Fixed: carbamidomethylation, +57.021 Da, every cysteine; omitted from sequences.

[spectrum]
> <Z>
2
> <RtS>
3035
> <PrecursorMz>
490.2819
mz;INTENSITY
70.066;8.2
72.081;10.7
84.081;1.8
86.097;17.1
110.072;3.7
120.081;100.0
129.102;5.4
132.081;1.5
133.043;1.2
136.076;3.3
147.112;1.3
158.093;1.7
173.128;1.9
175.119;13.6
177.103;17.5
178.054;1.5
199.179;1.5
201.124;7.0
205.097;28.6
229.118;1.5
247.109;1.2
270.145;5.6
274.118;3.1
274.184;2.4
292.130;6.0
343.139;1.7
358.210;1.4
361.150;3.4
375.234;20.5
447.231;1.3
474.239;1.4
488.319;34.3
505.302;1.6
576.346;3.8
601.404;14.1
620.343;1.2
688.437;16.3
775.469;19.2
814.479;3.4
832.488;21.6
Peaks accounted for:
120.081	immonium F
488.319	y4
205.097	b2
832.488	y8
375.234	y3
775.469	y7
177.103	a2
86.097	immonium L/I
688.437	y6
601.404	y5
175.119	y1
72.081	immonium V
201.124	int. SL
292.130	b3
814.479	y8-H2O
361.150	b4-H2O
274.118	b3-H2O
274.184	y2
173.128	int. SL-CO
158.093	y1-NH3
474.239	b5-H2O
358.210	y3-NH3
Peptide call: FGSSLITVR - 99%
Theoretical neutral mass: 978.5498 Da
Intensity explained: 88%
Cleavages seen: 8 of 8
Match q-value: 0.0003
Taxon: Homo sapiens
Precursor neutral mass: 978.549 Da

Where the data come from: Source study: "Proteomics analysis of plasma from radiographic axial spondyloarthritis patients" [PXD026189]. Sample from Homo sapiens. Experimental condition: material: depleted plasma; treatment: adalimumab; clinical group: axial spondyloarthritis, responder. The protease used was trypsin. Instrument of acquisition: Q Exactive HF.